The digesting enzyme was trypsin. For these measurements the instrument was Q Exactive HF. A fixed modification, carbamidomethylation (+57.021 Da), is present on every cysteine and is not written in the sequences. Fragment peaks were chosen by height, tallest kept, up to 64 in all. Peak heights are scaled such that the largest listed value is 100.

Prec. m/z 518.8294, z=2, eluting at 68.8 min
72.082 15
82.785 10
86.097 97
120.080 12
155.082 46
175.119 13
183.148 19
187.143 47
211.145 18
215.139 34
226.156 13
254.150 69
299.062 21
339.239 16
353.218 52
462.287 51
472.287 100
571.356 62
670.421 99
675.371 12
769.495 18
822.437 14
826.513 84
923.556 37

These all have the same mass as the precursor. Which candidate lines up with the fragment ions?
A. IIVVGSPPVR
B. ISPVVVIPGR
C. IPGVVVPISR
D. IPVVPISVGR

(C)

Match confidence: 99%
Peak identities: 72.082 is immonium V, 86.097 is immonium L/I, 155.082 is int PG, 175.119 is y1, 183.148 is a2, 211.145 is b2, 254.150 is int PGV, 353.218 is int PGVV, 462.287 is y9^2+, 472.287 is y4, 571.356 is y5, 670.421 is y6, 769.495 is y7, 826.513 is y8, 923.556 is y9